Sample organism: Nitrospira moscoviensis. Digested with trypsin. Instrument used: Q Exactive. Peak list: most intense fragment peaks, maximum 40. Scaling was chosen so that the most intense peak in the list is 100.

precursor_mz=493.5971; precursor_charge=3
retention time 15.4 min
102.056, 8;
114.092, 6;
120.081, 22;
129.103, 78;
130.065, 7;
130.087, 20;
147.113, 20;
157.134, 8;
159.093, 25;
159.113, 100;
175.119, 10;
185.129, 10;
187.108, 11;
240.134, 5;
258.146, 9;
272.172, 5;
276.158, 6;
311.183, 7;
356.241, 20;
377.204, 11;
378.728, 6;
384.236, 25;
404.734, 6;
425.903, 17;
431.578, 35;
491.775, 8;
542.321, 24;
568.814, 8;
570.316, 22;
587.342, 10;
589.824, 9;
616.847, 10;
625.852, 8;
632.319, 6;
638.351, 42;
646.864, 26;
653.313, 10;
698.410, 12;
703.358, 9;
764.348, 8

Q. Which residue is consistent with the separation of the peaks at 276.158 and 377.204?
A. Subtraction gives 101.046, which matches the residue mass of threonine (T) (101.048).

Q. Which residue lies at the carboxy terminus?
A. K (lysine).

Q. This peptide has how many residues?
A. Residues: 12.

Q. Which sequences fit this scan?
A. RAGVWKQFETEK, 99%

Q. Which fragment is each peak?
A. Imm-E at 102.056 | Imm-F at 120.081 | y1-H2O at 129.103 | y1-NH3 at 130.087 | y1 at 147.113 | Imm-W at 159.093 | y2-H2O at 258.146 | y2 at 276.158 | a4 at 356.241 | y3 at 377.204 | b4 at 384.236 | b7-H2O^2 at 404.734 | a5 at 542.321 | b5 at 570.316 | y5 at 653.313 | b6 at 698.410 | y6-NH3 at 764.348

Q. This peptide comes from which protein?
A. Small ribosomal subunit protein bS16 (rpsP, A0A0K2GGK0), residues 76 to 87.

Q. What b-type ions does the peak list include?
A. b4, b5 and b6.